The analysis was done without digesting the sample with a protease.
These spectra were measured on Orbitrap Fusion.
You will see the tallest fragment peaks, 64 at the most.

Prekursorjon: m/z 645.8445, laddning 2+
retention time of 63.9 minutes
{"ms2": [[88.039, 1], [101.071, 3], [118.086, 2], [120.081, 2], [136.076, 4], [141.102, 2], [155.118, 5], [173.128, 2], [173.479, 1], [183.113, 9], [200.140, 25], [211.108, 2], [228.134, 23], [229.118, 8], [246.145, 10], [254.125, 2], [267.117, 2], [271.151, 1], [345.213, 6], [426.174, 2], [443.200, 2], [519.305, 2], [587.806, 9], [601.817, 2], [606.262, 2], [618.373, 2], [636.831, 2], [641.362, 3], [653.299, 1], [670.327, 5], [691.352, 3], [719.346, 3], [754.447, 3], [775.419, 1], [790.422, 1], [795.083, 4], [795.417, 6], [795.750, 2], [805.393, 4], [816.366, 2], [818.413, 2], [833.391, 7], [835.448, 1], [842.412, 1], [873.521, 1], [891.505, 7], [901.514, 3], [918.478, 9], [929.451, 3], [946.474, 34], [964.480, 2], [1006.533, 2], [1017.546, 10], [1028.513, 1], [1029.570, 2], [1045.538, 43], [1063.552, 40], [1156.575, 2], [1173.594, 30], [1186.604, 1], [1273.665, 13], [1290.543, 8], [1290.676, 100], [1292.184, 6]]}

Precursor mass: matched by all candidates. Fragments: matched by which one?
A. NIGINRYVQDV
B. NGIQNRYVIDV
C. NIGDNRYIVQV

Candidate C. b and y ions matched in the spectrum: 5 for A, 3 for B and 12 for C.

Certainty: secure, 99%
Fragment assignments:
88.04	immonium D
101.07	immonium Q
118.09	y(1)
136.08	immonium Y
200.14	a(2)
211.11	b(2)-NH3
228.13	b(2)
229.12	y(2)-NH3
246.15	y(2)
271.15	int. NR
345.21	y(3)
443.20	int. GDNR
653.30	b(6)-NH3
670.33	b(6)
805.39	a(7)
816.37	b(7)-NH3
833.39	b(7)
891.51	y(7)
918.48	a(8)
929.45	b(8)-NH3
946.47	b(8)
1006.53	y(8)
1017.55	a(9)
1028.51	b(9)-NH3
1045.54	b(9)
1063.55	y(9)
1156.58	b(10)-NH3
1173.59	b(10)
1290.68	p
Looks chimeric with: ILREELFQGDA [z=2] - b(5) 641.36, b(6) 754.45, b(7) 901.51, b(8) 1029.57